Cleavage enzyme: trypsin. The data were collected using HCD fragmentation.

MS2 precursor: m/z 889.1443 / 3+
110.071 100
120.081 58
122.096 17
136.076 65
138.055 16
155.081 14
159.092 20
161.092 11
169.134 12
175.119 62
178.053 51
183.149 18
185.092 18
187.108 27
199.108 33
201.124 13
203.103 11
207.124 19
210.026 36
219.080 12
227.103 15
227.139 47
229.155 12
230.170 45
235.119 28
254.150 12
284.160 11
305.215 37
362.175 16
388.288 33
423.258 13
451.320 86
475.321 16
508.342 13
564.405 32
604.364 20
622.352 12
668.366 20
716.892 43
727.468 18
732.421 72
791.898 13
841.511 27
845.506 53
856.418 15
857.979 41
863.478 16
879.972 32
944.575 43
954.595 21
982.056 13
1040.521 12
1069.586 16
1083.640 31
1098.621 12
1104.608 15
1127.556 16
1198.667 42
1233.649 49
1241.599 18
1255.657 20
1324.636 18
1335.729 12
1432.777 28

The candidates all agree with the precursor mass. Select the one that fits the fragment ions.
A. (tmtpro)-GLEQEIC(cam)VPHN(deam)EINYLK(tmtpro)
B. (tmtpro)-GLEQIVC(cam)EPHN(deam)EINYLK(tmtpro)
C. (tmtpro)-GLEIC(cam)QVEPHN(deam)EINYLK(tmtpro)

B.

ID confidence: 99%
Explained peaks: H immonium = 110.071; Y immonium = 136.076; internal-EP-CO = 199.108; internal-PH-CO = 207.124; internal-EP = 227.103; internal-PH = 235.119; tag ion = 305.215; y1 = 451.320; b2 = 475.321; y2 = 564.405; b3 = 604.364; y8(2+) = 668.366; y9(2+) = 716.892; y3 = 727.468; b4 = 732.421; b11(2+) = 791.898; y4 = 841.511; b5 = 845.506; b12(2+) = 856.418; b6 = 944.575; y5 = 954.595; y6 = 1083.640; b7 = 1104.608; y7 = 1198.667; b8 = 1233.649; y8 = 1335.729; y9 = 1432.777